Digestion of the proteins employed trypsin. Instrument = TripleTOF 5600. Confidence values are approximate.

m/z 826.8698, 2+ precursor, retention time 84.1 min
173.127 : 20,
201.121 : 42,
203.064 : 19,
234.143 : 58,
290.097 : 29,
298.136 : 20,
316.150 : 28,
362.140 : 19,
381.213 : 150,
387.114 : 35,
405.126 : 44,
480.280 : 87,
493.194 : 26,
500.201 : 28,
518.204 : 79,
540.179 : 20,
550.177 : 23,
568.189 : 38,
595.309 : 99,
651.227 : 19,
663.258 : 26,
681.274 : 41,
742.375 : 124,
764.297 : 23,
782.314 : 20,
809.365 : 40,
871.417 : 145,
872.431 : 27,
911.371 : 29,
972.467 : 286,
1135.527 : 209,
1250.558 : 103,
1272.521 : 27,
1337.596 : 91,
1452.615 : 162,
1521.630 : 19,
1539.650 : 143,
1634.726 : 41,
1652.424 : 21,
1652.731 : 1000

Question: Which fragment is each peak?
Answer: a2 (173.127) | b2 (201.121) | int SD (203.064) | y2 (234.143) | int SDS (290.097) | b3-H2O (298.136) | b3 (316.150) | y3 (381.213) | int SDSD (405.126) | y4 (480.280) | int TEFD (493.194) | b5-H2O (500.201) | b5 (518.204) | y5 (595.309) | b6-H2O (663.258) | b6 (681.274) | y6 (742.375) | b7-H2O (764.297) | b7 (782.314) | y7 (871.417) | b8 (911.371) | y8 (972.467) | y9 (1135.527) | y10 (1250.558) | b11 (1272.521) | y11 (1337.596) | y12 (1452.615) | y13-H2O (1521.630) | y13 (1539.650) | prec (1652.731)

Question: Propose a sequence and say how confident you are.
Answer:
1. ISDSDYTEFDVFSK | 99%